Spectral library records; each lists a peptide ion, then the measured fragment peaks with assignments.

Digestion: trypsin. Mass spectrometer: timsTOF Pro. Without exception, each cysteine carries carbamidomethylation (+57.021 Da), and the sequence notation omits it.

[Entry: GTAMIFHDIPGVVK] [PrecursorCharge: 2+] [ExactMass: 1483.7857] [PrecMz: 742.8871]
230.778, 100
259.146, 142
340.137, 134
358.148, 97
361.147, 256 b4
368.155, 128
398.235, 129
400.158, 285 internal FHD
406.181, 100
416.170, 118
425.259, 148
433.250, 144
435.717, 99
446.242, 100
474.232, 299 b5
477.200, 111
499.319, 814 y5
501.786, 163
506.269, 151 y9²⁺
508.213, 121
514.732, 155
515.246, 131
519.215, 101
548.237, 102
563.329, 294
569.215, 102
575.252, 142
598.319, 108
605.328, 146
613.404, 146
620.810, 133
620.838, 98
624.604, 110
627.314, 151
628.841, 177
635.772, 113
645.284, 100
650.281, 124
715.325, 115
719.739, 179
724.879, 132
727.420, 126 y7
733.935, 277
734.869, 162
735.344, 121
763.386, 139
812.428, 99
815.035, 194
851.474, 122
854.455, 154
864.486, 814 y8
865.504, 101
873.378, 400 b8
958.466, 182 a9
969.456, 98
986.463, 401 b9
987.494, 99
1011.549, 1000 y9
1125.652, 140
1140.539, 141 b11
1141.503, 97
1239.607, 138 b12
1240.626, 205
1339.672, 107
Probability: 0.99

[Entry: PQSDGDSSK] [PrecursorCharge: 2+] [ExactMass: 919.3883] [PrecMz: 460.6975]
234.142, 347 y2
262.120, 204
312.095, 319
321.172, 474 y3
330.139, 244
357.101, 277
377.481, 197
404.011, 234
404.191, 287
423.258, 249
432.095, 229
436.204, 352
450.126, 289
463.215, 254
469.136, 302
472.188, 259
485.160, 155
487.232, 207
493.218, 823 y5
513.162, 180
514.157, 257
516.233, 825
516.246, 342
532.176, 282
533.270, 182
543.251, 297
545.249, 182
554.214, 329
556.154, 242
559.284, 264
562.249, 249
563.266, 653
574.174, 339
578.186, 212
582.216, 339
584.170, 284
601.226, 242
605.097, 224
608.244, 175 y6
609.243, 197
615.001, 185
641.202, 160
652.211, 224
671.220, 392
694.270, 287
695.241, 180
695.274, 1000 y7
695.300, 187
695.414, 177
746.246, 175
752.198, 204
788.303, 185
790.292, 177
805.318, 227 y8-H2O
806.102, 182
806.292, 297
806.310, 848 y8-NH3
807.325, 217
822.380, 968
823.326, 342 y8
823.344, 364
823.371, 319
824.310, 202
879.271, 160
Probability: 0.99

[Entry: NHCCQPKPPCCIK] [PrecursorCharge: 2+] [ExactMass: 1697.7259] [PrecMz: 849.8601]
235.080, 86 b2-NH3
260.189, 52 y2
353.124, 63
394.126, 72 b3-H2O
412.132, 118 b3
424.161, 51
546.233, 50
572.159, 115 b4
589.185, 52
593.192, 54
600.260, 64
606.738, 60
615.144, 68
618.761, 52
646.253, 48
667.346, 64
677.308, 85 y5
683.188, 147 b5-NH3
700.219, 355 b5
720.274, 64 b11²⁺
720.766, 61
724.308, 106 y11²⁺
724.823, 49
762.811, 80
772.336, 73
774.357, 1000 y6
776.349, 108
776.806, 135 b12²⁺
777.292, 60
784.214, 52
786.306, 52
787.362, 54
792.846, 53 y12²⁺
793.345, 56 y12²⁺ 13C
793.838, 65
795.809, 56
798.335, 50
799.300, 51
804.355, 85
804.413, 60
805.346, 49
808.372, 52
836.847, 64
839.881, 71
840.851, 157 prec-H2O²⁺
841.346, 485 prec-NH3²⁺
842.338, 76
843.344, 90
851.795, 105
851.948, 161
852.016, 50
852.358, 398
852.386, 172
852.427, 72
853.831, 52
854.022, 53
855.687, 48
875.038, 49
908.341, 103 b7-NH3
925.366, 318 b7
926.349, 85
999.506, 162 y8
1287.589, 52 y10
1290.572, 49
Probability: 0.99